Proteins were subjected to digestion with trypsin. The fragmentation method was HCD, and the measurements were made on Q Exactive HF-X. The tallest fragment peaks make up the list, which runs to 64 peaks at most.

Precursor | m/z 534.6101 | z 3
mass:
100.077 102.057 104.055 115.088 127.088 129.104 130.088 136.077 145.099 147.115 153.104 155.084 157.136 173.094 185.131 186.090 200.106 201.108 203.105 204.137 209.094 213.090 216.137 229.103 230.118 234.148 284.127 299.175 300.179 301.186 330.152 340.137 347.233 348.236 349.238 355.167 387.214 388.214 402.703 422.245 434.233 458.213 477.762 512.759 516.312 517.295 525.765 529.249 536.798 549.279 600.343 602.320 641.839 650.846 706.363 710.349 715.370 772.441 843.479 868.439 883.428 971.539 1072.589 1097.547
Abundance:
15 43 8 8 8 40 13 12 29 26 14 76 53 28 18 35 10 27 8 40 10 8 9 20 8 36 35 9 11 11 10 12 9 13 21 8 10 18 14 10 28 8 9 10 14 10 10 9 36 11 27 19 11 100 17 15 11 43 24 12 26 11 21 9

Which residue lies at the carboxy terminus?
Lysine [K].

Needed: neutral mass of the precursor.
1600.808 Da, where the mass equals 3 times (m/z − 1.00728).

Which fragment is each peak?
147.12 is y1 +K, 204.14 is y2 +G, 772.44 is y7, 843.48 is y8 +A, 422.25 is y8^2+, 971.54 is y9 +Q, 1072.59 is y10 +T, 536.80 is y10^2+, 602.32 is y11^2+ +M, 650.85 is y12^2+ +P, 434.23 is y12^3+, 715.37 is y13^2+ +E, 173.09 is b2 +AT, 129.10 is y1-H2O, 130.09 is y1-NH3, 201.11 is y4-NH3^2+, 477.76 is y9-NH3^2+, 641.84 is y12-H2O^2+, 706.36 is y13-H2O^2+, 155.08 is b2-H2O, 284.13 is b3-H2O, 145.10 is a2, 200.11 is QA internal, 229.10 is PM internal, 230.12 is TQ internal, 330.15 is PMT internal, 458.21 is PMTQ internal, 529.25 is PMTQA internal, 102.06 is E immonium, 104.06 is M immonium

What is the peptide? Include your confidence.
ATEPMTQAPTRVDGK, secure, 99%